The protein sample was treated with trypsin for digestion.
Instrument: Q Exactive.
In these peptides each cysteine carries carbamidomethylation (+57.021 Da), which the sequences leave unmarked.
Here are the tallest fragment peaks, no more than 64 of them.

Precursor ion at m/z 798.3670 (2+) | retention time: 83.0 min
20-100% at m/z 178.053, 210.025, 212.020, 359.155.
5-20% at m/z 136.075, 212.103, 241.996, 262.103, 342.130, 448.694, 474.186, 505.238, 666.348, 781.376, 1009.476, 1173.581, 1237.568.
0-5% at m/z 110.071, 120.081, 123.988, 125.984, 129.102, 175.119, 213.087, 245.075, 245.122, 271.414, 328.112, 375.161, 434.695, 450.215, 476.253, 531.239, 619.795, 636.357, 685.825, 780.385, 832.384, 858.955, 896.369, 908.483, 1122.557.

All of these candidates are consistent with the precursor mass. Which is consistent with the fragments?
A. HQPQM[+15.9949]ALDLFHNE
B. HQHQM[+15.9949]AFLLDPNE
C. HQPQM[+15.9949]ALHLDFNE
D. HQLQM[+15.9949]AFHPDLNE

Answer: B
The matched b and y ions number 1 for A, 11 for B, 1 for C and 3 for D.

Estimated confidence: near certain
Marked peaks:
| m/z | ion |
|---|---|
| 359.155 | y(3) |
| 1237.568 | b(10) |
| 262.103 | y(2) |
| 448.694 | b(7)^2 |
| 342.130 | y(3)-NH3 |
| 505.238 | b(8)^2 |
| 1173.581 | b(10)-CH4SO |
| 1009.476 | b(8) |
| 474.186 | y(4) |
| 110.071 | immonium H |
| 896.369 | b(7) |
| 1122.557 | b(9) |
| 120.081 | immonium F |
| 245.075 | y(2)-NH3 |
| 832.384 | b(7)-CH4SO |
| 531.239 | b(4) |
| 375.161 | b(6)^2 |